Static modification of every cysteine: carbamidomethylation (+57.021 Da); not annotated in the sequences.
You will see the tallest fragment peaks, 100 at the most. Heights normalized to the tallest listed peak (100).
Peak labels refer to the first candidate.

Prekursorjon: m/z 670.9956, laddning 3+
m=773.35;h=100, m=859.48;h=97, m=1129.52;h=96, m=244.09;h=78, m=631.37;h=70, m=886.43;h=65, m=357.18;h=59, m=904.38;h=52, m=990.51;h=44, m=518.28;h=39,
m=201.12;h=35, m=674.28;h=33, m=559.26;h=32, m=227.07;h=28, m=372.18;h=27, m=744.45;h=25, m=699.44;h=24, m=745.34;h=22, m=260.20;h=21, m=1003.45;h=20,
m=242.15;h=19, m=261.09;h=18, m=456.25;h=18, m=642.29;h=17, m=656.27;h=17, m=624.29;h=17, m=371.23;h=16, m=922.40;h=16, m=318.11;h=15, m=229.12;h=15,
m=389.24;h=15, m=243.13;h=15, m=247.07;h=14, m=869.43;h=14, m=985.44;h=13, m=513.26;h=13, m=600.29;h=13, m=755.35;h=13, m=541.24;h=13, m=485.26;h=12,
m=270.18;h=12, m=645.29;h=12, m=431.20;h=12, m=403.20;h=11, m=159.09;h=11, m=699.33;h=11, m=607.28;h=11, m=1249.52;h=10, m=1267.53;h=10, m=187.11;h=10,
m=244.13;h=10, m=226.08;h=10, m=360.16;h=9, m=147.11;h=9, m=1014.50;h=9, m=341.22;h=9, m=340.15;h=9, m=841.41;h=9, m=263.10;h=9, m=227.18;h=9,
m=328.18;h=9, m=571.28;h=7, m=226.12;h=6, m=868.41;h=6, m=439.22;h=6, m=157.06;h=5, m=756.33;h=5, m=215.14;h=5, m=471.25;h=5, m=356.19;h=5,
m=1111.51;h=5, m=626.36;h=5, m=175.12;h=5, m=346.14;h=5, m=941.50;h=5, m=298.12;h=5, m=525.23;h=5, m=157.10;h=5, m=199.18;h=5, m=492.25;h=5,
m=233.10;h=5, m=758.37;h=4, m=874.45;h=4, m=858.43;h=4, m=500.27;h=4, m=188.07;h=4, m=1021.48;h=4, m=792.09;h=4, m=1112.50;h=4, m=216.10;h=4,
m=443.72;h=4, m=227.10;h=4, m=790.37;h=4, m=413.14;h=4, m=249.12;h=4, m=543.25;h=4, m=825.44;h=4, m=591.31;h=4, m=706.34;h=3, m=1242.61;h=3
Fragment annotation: y1 (147.11), imm W (159.09), y2 (260.20), b2-H2O (298.12), internal DVM (346.14), internal MDI (360.16), y3-H2O (371.23), internal IEE (372.18), y3 (389.24), b3-H2O (413.14), internal DIIE (471.25), internal IIEE (485.26), internal DKTF (492.25), y4-H2O (500.27), y4 (518.28), b4-H2O (541.24), b4 (559.26), y5 (631.37), b5-H2O (642.29), y6 (744.45), y7 (859.48), b7-H2O (904.38), b7 (922.40), y8 (990.51), b8-H2O (1003.45), b10-H2O (1249.52), b10 (1267.53)
Plausible peptides:
#1 EWDKTFDVMDIIEELK (high, 99%)
Mods: none; Monoisotopic mass: 2009.9656 Da; Intensity explained: 36%; Backbone bonds with an ion: 10 of 15; Organism: Nematostella vectensis

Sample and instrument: Material from Nematostella vectensis was analysed. Protease used: trypsin. Instrument of acquisition: Q Exactive. Multiply charged fragments may be listed at their singly charged m/z, since the data were charge-deconvoluted.